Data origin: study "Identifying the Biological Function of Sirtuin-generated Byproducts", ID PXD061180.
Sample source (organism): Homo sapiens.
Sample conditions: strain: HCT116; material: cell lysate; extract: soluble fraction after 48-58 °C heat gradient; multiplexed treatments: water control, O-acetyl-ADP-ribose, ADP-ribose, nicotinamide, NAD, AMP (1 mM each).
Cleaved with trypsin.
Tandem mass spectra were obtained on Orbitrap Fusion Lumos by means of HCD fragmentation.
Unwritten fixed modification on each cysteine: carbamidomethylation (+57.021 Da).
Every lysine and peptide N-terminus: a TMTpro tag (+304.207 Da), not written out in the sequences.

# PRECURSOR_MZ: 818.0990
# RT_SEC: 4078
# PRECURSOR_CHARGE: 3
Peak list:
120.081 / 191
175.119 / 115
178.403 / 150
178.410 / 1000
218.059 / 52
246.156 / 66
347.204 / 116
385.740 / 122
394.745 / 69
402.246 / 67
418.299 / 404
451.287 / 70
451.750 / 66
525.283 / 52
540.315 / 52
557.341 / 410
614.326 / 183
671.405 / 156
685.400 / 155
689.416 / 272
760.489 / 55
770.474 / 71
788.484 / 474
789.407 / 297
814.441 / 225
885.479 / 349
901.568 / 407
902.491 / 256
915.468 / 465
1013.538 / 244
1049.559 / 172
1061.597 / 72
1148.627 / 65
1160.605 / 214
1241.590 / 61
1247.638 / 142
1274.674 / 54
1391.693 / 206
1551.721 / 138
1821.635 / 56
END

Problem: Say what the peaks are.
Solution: 175.12 y1 | 246.16 y2 | 347.20 y3 | 557.34 y5 | 685.40 y6 | 814.44 y7 | 885.48 y8 | 1013.54 y9 | 1160.61 y10 | 1247.64 y11 | 1391.69 y13 | 1551.72 y14 | 418.30 b1 | 689.42 b4 | 788.48 b5 | 901.57 b6 | 1061.60 b7 | 540.32 y5-NH3 | 671.41 b4-H2O | 770.47 b5-H2O | 1274.67 b10-H2O | 760.49 a5 | 218.06 int. CG | 120.08 immonium F

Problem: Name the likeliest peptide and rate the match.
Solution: LPSSVLCGSSFQAEQPITAR (very high, 99%)

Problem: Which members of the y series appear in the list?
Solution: y1, y2, y3, y5, y6, y7, y8, y9, y10, y11, y13 and y14.

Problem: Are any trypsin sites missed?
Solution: No site was missed.